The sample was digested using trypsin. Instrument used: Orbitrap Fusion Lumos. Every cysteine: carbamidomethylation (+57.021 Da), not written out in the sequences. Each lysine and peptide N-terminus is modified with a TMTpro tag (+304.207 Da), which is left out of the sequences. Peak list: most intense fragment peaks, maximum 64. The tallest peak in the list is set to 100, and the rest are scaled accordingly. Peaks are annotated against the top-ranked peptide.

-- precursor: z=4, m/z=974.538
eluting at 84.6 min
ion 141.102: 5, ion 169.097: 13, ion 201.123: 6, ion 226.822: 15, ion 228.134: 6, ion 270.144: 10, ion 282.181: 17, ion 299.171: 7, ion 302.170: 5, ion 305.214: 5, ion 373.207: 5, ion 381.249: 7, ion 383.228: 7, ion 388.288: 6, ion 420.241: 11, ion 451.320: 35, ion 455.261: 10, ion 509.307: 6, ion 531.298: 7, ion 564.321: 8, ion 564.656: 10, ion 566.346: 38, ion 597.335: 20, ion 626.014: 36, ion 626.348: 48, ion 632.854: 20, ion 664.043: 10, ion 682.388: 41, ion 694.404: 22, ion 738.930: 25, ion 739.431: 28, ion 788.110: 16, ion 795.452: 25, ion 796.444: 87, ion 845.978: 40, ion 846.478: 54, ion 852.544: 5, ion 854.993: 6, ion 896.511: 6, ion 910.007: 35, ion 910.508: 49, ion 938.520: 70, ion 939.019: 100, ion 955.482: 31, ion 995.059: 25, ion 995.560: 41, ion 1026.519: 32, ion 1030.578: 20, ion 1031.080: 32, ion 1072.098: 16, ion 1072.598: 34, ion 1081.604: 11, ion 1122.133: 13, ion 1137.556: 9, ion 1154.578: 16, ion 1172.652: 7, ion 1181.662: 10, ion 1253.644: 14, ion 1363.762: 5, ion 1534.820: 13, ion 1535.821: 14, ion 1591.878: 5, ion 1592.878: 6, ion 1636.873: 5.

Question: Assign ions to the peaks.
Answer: 451.320 (y1 +K), 566.346 (y2 +D), 694.404 (y3 +Q), 795.452 (y4 +T), 955.482 (y5 +C), 1026.519 (y6 +A), 1154.578 (y7 +Q), 1253.644 (y8 +V), 1534.820 (y11 +PAI), 420.241 (b1 +D), 852.544 (b2 +K), 597.335 (b5 2+ +PED), 632.854 (b6 2+ +A), 1363.762 (b7 +V), 682.388 (b7 2+), 738.930 (b8 2+ +L), 1591.878 (b9 +D), 796.444 (b9 2+), 845.978 (b10 2+ +V), 910.007 (b11 2+ +Q), 938.520 (b12 2+ +G), 995.059 (b13 2+ +I), 1030.578 (b14 2+ +A), 1137.556 (y7-NH3), 1072.098 (b15-H2O 2+), 1072.598 (b15-NH3 2+), 1172.652 (b17-NH3 2+), 141.102 (int(PA-CO)), 169.097 (int(PA)), 201.123 (int(TV)), 228.134 (int(VQ)), 270.144 (int(TPA)), 282.181 (int(PAI)), 299.171 (int(QGI)), 302.170 (int(TVT)), 373.207 (int(ATVT)), 381.249 (int(PAIV)), 383.228 (int(TPAI)), 509.307 (int(PAIVQ)), 305.214 (whole tag), 739.431 (b8 2+ isotope), 846.478 (b10 2+ isotope), 910.508 (b11 2+ isotope), 939.019 (b12 2+ isotope), 995.560 (b13 2+ isotope), 1031.080 (b14 2+ isotope), 1535.821 (y11 isotope), 1592.878 (b9 isotope)

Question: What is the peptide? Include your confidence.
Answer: DKPEDAVLDVQGIATVTPAIVQACTQDK
Probability: 0.99
Runners-up: n/a